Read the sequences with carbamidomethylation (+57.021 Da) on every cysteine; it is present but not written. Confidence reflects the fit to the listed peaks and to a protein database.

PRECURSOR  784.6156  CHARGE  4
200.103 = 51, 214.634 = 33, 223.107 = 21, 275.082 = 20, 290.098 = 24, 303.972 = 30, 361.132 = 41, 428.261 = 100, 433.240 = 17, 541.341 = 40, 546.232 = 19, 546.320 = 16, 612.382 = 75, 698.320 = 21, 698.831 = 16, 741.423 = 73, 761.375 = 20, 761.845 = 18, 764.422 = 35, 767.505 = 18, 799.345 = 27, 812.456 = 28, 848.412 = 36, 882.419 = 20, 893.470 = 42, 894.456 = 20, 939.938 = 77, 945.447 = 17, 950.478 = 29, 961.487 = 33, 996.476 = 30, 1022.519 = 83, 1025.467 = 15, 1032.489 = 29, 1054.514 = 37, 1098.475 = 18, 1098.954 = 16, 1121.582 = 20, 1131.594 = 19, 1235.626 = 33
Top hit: AQLESLTEHCHQLVDQCCNAEALPVGR
Assignment confidence: fairly high, 90%
Modifications: only the fixed ones | Molecular formula: C128H207N41O45S3 | Theoretical neutral mass: 3134.4332 Da | Bond coverage: 8 of 26 | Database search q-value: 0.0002 | From protein: Sulfotransferase (SULT4A1, A0A3Q1MB61) | Organism: Bos taurus | Stretches of unproven order: A1-Q2, L3-Q16, C18-N19, P24-R27
Peak identities:
200.103 = 51 b2, 214.634 = 33 y4++, 223.107 = 21 ?, 275.082 = 20 ?, 290.098 = 24 ?, 303.972 = 30 ?, 361.132 = 41 ?, 428.261 = 100 y4, 433.240 = 17 ?, 541.341 = 40 y5, 546.232 = 19 ?, 546.320 = 16 ?, 612.382 = 75 y6, 698.320 = 21 ?, 698.831 = 16 ?, 741.423 = 73 y7, 761.375 = 20 ?, 761.845 = 18 ?, 764.422 = 35 ?, 767.505 = 18 ?, 799.345 = 27 ?, 812.456 = 28 y8, 848.412 = 36 ?, 882.419 = 20 ?, 893.470 = 42 ?, 894.456 = 20 ?, 939.938 = 77 ?, 945.447 = 17 b16++, 950.478 = 29 ?, 961.487 = 33 ?, 996.476 = 30 ?, 1022.519 = 83 ?, 1025.467 = 15 b17++, 1032.489 = 29 ?, 1054.514 = 37 ?, 1098.475 = 18 ?, 1098.954 = 16 ?, 1121.582 = 20 ?, 1131.594 = 19 ?, 1235.626 = 33 ?
Another precursor seems to contribute: TACNVEEAFINTAK (2+, m/z 784.38): 433.240 y4, 546.232 b5, 546.320 y5, 893.470 y8, 1022.519 y9, 1121.582 y10, 1235.626 y11

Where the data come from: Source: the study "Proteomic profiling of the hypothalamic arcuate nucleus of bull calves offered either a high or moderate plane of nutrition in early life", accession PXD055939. The analysed material came from Bos taurus. Protein digestion was performed with trypsin. Setup: Q Exactive HF, HCD.